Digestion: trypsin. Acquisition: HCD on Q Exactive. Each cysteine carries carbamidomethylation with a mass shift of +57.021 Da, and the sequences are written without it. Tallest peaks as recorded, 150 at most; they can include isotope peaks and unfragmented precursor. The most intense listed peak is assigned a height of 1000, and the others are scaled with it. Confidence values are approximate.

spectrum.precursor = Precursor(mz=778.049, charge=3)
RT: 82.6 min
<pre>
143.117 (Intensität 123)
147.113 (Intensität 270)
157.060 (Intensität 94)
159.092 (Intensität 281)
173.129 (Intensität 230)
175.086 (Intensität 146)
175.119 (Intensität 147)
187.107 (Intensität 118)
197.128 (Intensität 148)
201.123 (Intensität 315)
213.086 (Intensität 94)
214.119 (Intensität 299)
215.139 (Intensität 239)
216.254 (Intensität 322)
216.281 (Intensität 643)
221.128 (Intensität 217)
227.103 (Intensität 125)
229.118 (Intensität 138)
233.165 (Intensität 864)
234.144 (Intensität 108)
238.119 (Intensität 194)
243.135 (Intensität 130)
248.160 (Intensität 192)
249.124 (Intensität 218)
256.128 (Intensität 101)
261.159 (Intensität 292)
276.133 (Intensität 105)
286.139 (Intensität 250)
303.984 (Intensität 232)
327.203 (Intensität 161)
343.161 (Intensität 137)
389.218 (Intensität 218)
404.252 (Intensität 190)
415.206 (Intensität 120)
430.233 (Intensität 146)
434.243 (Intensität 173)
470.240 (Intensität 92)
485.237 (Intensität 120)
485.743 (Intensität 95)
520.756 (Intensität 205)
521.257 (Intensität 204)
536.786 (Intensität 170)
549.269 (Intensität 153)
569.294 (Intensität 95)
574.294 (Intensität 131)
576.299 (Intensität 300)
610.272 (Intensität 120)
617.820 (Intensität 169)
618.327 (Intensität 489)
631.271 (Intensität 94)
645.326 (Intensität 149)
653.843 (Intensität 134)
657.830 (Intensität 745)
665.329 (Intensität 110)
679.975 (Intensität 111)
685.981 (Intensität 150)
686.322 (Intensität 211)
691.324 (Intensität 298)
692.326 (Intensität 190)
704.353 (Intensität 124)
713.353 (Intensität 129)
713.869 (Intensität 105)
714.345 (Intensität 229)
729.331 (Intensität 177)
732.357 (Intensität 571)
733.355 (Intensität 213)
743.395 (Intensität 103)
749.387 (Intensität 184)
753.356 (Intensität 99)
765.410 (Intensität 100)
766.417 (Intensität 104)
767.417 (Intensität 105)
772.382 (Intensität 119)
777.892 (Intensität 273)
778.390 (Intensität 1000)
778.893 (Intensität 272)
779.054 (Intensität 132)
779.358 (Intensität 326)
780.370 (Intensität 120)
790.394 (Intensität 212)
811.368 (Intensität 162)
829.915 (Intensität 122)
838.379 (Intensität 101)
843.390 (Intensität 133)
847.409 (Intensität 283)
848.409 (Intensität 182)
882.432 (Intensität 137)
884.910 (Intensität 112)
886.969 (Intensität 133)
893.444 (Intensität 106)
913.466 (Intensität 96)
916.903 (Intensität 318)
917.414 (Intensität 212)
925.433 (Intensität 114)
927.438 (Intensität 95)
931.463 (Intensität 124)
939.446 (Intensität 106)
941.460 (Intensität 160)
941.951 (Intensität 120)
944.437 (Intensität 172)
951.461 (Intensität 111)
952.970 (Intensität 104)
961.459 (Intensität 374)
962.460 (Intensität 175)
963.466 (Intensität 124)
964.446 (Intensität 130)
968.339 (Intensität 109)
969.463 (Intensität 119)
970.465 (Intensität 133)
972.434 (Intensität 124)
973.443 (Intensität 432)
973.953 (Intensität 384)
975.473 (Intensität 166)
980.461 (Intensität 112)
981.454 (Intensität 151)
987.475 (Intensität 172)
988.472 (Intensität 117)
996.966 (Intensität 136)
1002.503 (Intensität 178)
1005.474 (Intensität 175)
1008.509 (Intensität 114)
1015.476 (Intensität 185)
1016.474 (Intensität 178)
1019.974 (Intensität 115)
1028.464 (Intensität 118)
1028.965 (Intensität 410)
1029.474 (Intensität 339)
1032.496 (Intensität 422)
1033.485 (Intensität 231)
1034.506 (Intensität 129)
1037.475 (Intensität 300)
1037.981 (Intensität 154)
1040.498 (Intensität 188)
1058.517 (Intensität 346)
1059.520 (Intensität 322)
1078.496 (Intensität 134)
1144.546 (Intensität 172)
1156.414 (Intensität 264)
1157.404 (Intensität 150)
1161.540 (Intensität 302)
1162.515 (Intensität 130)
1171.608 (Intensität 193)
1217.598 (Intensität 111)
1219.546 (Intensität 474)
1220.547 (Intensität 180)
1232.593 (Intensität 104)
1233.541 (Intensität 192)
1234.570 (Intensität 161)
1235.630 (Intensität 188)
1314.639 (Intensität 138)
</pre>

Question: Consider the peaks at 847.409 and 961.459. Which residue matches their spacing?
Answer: A residue mass of 114.043, that of asparagine (N), matches the observed gap of 114.050.

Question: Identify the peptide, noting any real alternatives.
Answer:
- SPASFEIPASAIEANGVDGDGLSK [99%]

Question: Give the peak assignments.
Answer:
y_1: 147.11
y_2: 234.14
b_3-H2O: 238.12
b_3: 256.13
DGL internal: 286.14
b_4: 343.16
y_4: 404.25
y_9-H2O 2+: 415.21
PASAIE internal: 569.29
y_6: 576.30
PASFEI internal: 645.33
y_7: 691.32
y_7 isotope: 692.33
b_7-H2O: 714.35
b_7: 732.36
b_7 isotope: 733.36
y_8: 790.39
y_9: 847.41
y_9 isotope: 848.41
b_9-H2O: 882.43
y_10-NH3: 944.44
y_10: 961.46
y_10 isotope: 962.46
y_10 2nd isotope: 963.47
b_10-H2O: 969.46
b_10-H2O isotope: 970.47
b_10: 987.48
b_10 isotope: 988.47
y_11-NH3: 1015.48
y_11-NH3 isotope: 1016.47
y_11: 1032.50
b_11-H2O: 1040.50
b_11: 1058.52
b_11 isotope: 1059.52
y_12: 1161.54
b_12: 1171.61

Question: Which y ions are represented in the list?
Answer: y1, y2, y4, y6, y7, y8, y9, y10, y11 and y12.

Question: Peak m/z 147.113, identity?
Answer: The peak at m/z 147.113 comes from y_1, that is, the last residue (K), charge 1+.